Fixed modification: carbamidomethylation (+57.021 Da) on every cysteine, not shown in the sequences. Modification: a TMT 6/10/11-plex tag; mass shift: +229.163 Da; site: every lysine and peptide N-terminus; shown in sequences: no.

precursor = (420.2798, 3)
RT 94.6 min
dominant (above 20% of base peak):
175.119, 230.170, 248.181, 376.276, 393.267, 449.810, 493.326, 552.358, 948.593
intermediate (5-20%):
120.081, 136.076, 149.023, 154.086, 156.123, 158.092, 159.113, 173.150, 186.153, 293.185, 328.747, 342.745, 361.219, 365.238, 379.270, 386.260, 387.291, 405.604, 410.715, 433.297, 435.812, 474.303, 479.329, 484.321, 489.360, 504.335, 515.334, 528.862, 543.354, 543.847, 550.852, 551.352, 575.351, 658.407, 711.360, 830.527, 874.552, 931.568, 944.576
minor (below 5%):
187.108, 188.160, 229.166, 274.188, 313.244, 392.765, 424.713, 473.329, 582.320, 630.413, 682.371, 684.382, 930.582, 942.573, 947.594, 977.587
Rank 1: PKTISVR (0.99)
Modifications: only the fixed ones; Chemical formula: C51[13C]8H105N13[15N]2O14; Explained intensity: 33%; Backbone bonds with an ion: 5 of 6; Protein: Moesin (MSN, P26038); Neutral mass: 1257.818 Da
Fragment assignments:
* 158.092 = y1-NH3
* 175.119 = y1
* 230.170 = intact tag
* 274.188 = y2
* 342.745 = b2++
* 361.219 = y3
* 393.267 = b3++
* 449.810 = b4++
* 474.303 = y4
* 484.321 = b5-H2O++
* 493.326 = b5++
* 575.351 = y5

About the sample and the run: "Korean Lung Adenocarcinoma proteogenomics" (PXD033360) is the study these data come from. Derived from Homo sapiens. Experimental condition: material: lung tissue; clinical group: never-smoker lung adenocarcinoma without EGFR or ALK alteration; extract: tryptic peptides, high-pH reversed-phase fraction, global proteome; fraction: 23. Digestion enzyme: trypsin. Instrument: Q Exactive; fragmentation: HCD.